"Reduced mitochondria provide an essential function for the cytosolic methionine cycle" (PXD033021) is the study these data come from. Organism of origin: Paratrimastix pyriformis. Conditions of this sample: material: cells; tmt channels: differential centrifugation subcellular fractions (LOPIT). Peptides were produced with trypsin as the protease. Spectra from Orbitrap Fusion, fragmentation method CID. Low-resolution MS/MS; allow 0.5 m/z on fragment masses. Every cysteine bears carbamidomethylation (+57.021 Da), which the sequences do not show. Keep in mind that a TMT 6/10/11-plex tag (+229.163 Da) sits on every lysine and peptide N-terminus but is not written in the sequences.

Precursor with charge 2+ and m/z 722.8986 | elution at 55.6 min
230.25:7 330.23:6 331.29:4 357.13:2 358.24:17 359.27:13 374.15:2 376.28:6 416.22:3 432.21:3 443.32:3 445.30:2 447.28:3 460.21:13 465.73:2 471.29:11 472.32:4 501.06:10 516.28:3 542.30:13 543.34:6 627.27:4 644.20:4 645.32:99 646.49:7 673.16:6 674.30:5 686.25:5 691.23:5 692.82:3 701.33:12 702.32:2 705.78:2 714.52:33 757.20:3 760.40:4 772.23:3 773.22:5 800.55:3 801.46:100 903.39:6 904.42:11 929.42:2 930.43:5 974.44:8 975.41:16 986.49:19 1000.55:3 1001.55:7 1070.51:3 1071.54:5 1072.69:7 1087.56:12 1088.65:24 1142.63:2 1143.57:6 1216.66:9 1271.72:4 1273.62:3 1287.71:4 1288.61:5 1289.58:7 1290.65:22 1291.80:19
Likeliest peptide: QLAMQQAAAQR [99%]
Elemental formula: C57[13C]4H106N19[15N]O18S
Calculated mass: 1443.7819 Da
Mass error: +0.5 ppm
Backbone bonds with an ion: 8 of 10
Protein's organism: Paratrimastix pyriformis
Fragment ions: [(330.23, "a_1"), (357.13, "y_3-NH3"), (358.24, "b_1"), (374.15, "y_3"), (443.32, "a_2"), (445.30, "y_4"), (471.29, "b_2"), (472.32, "b_2 13C"), (516.28, "y_5"), (542.30, "b_3"), (627.27, "y_6-NH3"), (645.32, "a_4"), (801.46, "b_5"), (903.39, "y_8"), (929.42, "b_6"), (974.44, "y_9"), (1000.55, "b_7"), (1070.51, "y_10-NH3"), (1071.54, "b_8"), (1087.56, "y_10"), (1142.63, "b_9")]